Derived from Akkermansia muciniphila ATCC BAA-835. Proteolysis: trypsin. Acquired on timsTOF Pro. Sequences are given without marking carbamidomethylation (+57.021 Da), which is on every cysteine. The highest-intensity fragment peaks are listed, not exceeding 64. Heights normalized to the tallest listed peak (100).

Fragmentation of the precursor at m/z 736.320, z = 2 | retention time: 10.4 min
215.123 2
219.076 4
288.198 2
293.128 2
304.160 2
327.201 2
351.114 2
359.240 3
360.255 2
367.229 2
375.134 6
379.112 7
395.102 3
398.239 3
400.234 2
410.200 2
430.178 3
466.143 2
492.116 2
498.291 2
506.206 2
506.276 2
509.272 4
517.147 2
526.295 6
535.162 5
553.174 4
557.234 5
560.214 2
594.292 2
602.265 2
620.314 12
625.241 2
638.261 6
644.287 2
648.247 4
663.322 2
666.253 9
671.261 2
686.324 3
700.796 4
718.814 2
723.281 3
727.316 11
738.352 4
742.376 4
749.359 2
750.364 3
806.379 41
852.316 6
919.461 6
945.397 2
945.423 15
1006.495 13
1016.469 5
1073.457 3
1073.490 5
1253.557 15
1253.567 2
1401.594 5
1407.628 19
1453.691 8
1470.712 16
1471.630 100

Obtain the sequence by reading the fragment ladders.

A neutral mass of 1470.625 Da follows from the precursor at m/z 736.320 with charge 2+.

Reading from the C-terminal end, the y series starts at water plus a proton (19.018):
y2 288.198: +269.180 = a gap that fits L/I + R (order open)
y3 359.240: +71.042 = A
y4 506.276: +147.036 = M(+15.99)
y5 620.314: +114.038 = N
y6 749.359: +129.045 = E
y7 806.379: +57.020 = G
y8 919.461: +113.082 = L/I
y9 1006.495: +87.034 = S
y11 1253.557: +247.062 = a gap that fits C(+57.02) + S (order open)
Gap between the last y ion and the whole peptide (MH+): 218.08 = a gap that fits A + M(+15.99), or M + S (order open)

Here is the b series, read from the N-terminus and starting from a proton (1.007):
b2 219.076: +218.069 = a gap that fits A + M(+15.99), or M + S (order open)
b3 379.112: +160.036 = C(+57.02)
b4 466.143: +87.031 = S
b5 553.174: +87.031 = S
b6 666.253: +113.079 = L/I
b7 723.281: +57.028 = G
b8 852.316: +129.035 = E

Putting the steps together: {218.069}CSSLGENM(ox)A{269.180}. This is not a full sequence. L stands for leucine or isoleucine, which have the same mass.

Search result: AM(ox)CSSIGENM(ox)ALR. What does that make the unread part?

AM(ox) weighs 218.073, for the gap of 218.069.
LR weighs 269.185, for the gap of 269.180.
Whole peptide: calculated 1470.627 Da, measured 1470.625.

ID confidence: 99%
Fragment ions: 219.08 b2 | 288.20 y2 | 351.11 a3 | 359.24 y3 | 379.11 b3 | 395.10 internal-M(ox)CS | 466.14 b4 | 506.28 y4 | 535.16 b5-H2O | 553.17 b5 | 620.31 y5 | 638.26 a6 | 648.25 b6-H2O | 666.25 b6 | 700.80 y12²⁺ | 723.28 b7 | 727.32 precursor-H2O²⁺ | 749.36 y6 | 806.38 y7 | 852.32 b8 | 919.46 y8 | 1006.50 y9 | 1253.56 y11 | 1471.63 precursor